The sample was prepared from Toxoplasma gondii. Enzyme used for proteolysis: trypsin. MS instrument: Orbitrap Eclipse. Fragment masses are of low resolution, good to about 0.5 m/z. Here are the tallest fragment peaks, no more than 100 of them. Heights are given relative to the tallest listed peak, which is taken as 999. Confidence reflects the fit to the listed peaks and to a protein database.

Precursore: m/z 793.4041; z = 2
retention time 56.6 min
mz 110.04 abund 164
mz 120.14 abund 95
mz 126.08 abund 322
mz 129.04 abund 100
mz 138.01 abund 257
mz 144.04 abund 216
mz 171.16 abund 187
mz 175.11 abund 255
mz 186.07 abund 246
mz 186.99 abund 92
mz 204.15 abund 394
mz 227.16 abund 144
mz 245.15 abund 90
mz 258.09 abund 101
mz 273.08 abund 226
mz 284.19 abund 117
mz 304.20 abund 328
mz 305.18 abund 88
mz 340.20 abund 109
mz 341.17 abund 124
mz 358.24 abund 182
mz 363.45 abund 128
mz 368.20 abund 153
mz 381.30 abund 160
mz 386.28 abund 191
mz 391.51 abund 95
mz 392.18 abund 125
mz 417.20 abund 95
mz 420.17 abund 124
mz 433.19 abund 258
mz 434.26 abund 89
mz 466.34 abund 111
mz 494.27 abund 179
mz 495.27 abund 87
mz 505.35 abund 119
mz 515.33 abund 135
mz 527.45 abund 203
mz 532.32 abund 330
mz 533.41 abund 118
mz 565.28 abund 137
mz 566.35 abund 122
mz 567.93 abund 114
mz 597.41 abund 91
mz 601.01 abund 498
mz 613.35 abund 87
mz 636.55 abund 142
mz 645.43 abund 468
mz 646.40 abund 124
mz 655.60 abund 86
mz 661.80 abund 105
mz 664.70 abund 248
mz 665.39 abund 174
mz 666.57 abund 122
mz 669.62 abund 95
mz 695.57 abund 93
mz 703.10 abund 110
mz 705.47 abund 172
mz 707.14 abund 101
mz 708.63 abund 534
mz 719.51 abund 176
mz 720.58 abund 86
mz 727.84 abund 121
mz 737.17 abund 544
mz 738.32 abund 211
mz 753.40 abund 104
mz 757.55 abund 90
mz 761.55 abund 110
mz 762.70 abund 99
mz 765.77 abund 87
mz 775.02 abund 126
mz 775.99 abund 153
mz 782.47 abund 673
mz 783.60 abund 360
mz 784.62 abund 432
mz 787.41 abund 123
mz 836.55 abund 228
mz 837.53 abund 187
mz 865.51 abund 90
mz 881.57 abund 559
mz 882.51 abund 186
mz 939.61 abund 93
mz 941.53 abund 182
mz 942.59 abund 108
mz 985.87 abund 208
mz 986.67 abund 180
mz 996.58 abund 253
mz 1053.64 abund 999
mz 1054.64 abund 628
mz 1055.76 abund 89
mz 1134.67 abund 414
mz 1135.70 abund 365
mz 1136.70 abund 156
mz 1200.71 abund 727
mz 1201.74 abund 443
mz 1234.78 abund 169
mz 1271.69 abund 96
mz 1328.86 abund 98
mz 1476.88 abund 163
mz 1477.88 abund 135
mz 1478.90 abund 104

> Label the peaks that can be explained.
imm(H) at 110.04, imm(F) at 120.14, b2 at 171.16, y1 at 175.11, b3 at 258.09, y2 at 304.20, a5 at 358.24, b5-H2O at 368.20, b5 at 386.28, y3 at 433.19, y3 13C at 434.26, a6 at 505.35, b6-H2O or y4-NH3 at 515.33, y9²⁺ at 527.45, y4 at 532.32, y10²⁺ at 601.01, y11²⁺ at 636.55, y5 at 645.43, y5 13C at 646.40, b8 at 705.47, y13²⁺ at 708.63, y14²⁺ at 737.17, y6 at 782.47, y6 13C at 783.60, p-H2O²⁺ at 784.62, y7 at 881.57, y7 13C at 882.51, b10 at 941.53, b10 13C at 942.59, y8 at 996.58, y9 at 1053.64, y10 at 1200.71, y10 13C at 1201.74, y11 at 1271.69, y12 at 1328.86

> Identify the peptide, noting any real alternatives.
{"LGSGAFGDVHLVEER": 0.99}

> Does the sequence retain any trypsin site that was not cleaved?
No missed sites.

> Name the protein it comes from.
non-specific serine/threonine protein kinase (CDPK6, S8EQY1), residues 1043 to 1057.

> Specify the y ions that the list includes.
y1, y2, y3, y4, y5, y6, y7, y8, y9, y10, y11, y12, y13 and y14.